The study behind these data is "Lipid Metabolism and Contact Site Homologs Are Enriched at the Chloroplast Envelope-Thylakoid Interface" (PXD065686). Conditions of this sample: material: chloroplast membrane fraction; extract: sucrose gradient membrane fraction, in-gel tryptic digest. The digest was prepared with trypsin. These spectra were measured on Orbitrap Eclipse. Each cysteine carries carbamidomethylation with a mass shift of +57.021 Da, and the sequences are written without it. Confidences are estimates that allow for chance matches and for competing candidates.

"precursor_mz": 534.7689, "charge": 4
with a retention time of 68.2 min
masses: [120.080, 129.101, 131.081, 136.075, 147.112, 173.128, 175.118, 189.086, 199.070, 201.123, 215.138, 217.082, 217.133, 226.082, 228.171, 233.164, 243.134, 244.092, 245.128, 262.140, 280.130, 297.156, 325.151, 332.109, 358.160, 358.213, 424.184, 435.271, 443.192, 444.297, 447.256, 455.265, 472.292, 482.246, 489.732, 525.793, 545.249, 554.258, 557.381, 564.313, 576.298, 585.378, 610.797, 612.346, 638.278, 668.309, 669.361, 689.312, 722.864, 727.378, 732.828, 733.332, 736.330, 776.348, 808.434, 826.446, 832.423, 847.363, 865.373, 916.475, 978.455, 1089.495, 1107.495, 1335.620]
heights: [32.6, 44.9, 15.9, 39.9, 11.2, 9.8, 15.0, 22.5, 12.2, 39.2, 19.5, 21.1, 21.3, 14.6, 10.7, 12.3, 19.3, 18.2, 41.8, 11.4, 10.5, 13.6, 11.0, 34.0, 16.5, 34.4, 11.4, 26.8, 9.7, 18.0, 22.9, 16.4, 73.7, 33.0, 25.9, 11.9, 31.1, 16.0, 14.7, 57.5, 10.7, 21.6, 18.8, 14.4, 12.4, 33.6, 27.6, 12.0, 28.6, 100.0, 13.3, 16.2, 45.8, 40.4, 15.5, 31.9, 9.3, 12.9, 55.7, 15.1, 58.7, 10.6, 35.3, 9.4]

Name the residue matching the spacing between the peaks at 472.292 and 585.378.
Gap 113.086: leucine or isoleucine (L/I), residue mass 113.084.

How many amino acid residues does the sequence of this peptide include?
Length: 18 residues.

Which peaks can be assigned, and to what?
y1 at 147.112, y2 at 262.140, y4 at 447.256, y5 at 576.298, y6 at 736.330, y7 at 865.373, y8 at 978.455, y8^2 at 489.732, y9 at 1107.495, y9^2 at 554.258, y10^2 at 610.797, y11 at 1335.620, y11^2 at 668.309, y12^2 at 732.828, y13^2 at 776.348, b2 at 228.171, b4 at 472.292, b5 at 585.378, b8 at 916.475, y1-H2O at 129.101, y7-H2O at 847.363, y7-H2O^2 at 424.184, y9-H2O at 1089.495, y9-H2O^2 at 545.249, b4-NH3 at 455.265, a4 at 444.297, a5 at 557.381, int. IS-CO at 173.128, int. SE-CO at 189.086, int. SE-H2O at 199.070, int. IS at 201.123, int. LE-CO at 215.138, int. SE at 217.082, int. PF-CO at 217.133, int. LE at 243.134, int. PF at 245.128, int. SED at 332.109, int. EDL at 358.160, int. PFI at 358.213, int. PFISED at 689.312, Imm-F at 120.080, y12^2+i at 733.332

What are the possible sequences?
  KVPFISEDLELECEGKDK [near certain, 99%]

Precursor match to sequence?
We calculate m/z 534.7687, so the error is +0.4 ppm.

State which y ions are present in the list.
y1, y2, y4, y5, y6, y7, y8, y9, y10, y11, y12 and y13.